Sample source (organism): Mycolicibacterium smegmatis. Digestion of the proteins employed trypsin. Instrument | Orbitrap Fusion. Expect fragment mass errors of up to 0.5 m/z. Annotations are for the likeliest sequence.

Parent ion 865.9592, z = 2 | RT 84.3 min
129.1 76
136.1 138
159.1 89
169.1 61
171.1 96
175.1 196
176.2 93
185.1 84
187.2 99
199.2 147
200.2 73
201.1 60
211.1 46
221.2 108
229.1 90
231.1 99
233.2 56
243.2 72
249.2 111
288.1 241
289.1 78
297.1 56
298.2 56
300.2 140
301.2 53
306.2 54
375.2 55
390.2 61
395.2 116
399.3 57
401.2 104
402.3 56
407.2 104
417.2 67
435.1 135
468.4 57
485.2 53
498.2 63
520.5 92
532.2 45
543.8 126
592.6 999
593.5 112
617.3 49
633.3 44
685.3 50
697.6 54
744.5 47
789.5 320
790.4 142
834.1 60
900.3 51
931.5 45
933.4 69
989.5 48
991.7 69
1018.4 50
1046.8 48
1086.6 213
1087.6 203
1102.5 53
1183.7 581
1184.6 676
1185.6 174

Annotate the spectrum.
mz,ion
175.1,y1
375.2,y3
789.5,y7
989.5,y9
1086.6,y10
543.8,y10^2+
1183.7,y11
592.6,y11^2+
249.2,b2
306.2,b3
435.1,b4
231.1,b2-H2O
288.1,b3-H2O
417.2,b4-H2O
221.2,a2
407.2,a4
617.3,a6
790.4,y7 M+1

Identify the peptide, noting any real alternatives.
FTGELPPAEPIGFTVR
P(correct): 0.99
Also possible: none